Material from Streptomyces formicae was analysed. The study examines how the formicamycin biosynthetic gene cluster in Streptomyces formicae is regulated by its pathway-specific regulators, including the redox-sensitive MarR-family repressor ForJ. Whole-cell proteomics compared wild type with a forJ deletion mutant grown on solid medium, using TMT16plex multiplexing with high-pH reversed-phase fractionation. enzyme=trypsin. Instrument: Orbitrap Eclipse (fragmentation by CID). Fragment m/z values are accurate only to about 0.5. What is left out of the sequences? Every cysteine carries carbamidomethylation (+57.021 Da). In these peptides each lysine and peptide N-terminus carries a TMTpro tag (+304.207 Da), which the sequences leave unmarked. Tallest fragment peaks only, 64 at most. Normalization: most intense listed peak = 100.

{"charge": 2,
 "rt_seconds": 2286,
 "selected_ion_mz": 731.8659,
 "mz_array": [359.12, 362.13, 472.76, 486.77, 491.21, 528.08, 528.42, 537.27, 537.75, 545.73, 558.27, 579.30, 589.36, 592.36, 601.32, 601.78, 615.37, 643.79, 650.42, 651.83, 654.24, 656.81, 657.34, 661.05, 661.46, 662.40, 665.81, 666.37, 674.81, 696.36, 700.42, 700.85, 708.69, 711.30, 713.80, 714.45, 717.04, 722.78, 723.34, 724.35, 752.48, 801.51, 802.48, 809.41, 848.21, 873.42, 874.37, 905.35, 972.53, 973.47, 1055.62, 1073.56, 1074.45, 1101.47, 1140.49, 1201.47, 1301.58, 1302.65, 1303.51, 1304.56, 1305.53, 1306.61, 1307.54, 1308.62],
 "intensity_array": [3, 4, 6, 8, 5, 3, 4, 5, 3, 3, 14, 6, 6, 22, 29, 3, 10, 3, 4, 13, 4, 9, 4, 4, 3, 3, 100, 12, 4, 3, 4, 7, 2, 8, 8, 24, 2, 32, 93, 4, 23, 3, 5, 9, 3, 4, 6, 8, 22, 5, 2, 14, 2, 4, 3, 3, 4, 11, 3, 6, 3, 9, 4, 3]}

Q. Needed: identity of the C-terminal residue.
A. The residue is asparagine (N).

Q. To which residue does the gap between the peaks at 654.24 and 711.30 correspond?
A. Subtraction gives 57.06, which matches the residue mass of glycine (G) (57.02).

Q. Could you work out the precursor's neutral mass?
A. 1461.717 Da [(m/z − 1.00728) × 2].

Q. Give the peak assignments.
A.
y4+: 491.21
y5+: 654.24
y6+: 711.30
y8+: 905.35
y10+: 1101.47
b1+: 362.13
b3+: 558.27
b4+: 615.37
b5+: 752.48
b6+: 809.41
b7+: 972.53
b7++: 486.77
b8+: 1073.56
b9+: 1201.47
b9++: 601.32
b10++: 665.81
b8-H2O+: 1055.62
a10+: 1302.65
p-H2O++: 723.34
b7+ M+1: 973.47
b8+ M+1: 1074.45

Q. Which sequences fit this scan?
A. GPVGHGYTQEN [0.99]

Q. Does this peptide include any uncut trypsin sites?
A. None.

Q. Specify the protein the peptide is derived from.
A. Uncharacterized protein (KY5_2769c, A0A291Q8H1), residues 389 to 399.

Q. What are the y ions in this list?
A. y4, y5, y6, y8 and y10.